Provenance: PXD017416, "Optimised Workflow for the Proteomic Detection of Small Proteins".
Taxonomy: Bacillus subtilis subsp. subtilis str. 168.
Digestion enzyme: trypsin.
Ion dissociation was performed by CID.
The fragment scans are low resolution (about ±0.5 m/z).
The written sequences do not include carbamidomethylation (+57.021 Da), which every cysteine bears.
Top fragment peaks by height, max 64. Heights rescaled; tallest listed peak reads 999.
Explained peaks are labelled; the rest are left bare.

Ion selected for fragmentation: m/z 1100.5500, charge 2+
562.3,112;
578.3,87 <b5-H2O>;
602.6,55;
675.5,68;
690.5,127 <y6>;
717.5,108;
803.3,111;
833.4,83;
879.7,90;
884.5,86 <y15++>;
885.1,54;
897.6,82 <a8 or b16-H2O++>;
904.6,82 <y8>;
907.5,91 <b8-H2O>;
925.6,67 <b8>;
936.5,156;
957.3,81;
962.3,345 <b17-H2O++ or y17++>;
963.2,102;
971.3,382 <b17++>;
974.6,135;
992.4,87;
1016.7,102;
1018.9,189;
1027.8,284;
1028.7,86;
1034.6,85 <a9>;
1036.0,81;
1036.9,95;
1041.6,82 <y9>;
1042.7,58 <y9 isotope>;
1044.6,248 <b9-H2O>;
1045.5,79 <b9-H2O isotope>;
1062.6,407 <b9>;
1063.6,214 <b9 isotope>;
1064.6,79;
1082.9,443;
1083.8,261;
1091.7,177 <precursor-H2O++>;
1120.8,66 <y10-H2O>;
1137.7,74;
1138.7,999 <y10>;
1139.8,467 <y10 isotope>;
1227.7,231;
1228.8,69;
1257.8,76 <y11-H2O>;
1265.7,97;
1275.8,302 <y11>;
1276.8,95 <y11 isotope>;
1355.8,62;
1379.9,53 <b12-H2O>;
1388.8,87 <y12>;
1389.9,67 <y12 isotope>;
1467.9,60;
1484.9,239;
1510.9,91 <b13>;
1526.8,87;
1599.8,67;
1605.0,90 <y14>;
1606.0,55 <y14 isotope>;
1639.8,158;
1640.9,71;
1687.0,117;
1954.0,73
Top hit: EFGVYSELHPHTLTAEEIK [near certain]
Mods: none; Chemical formula: C100H150N24O32; Monoisotopic mass: 2199.0848 Da; Precursor error: +0.3 ppm; Intensity explained: 55%; Bond coverage: 9 of 18; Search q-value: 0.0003; Source protein: GMP synthase [glutamine-hydrolyzing] (guaA, P29727); Residues: 28-46; Organism: Bacillus subtilis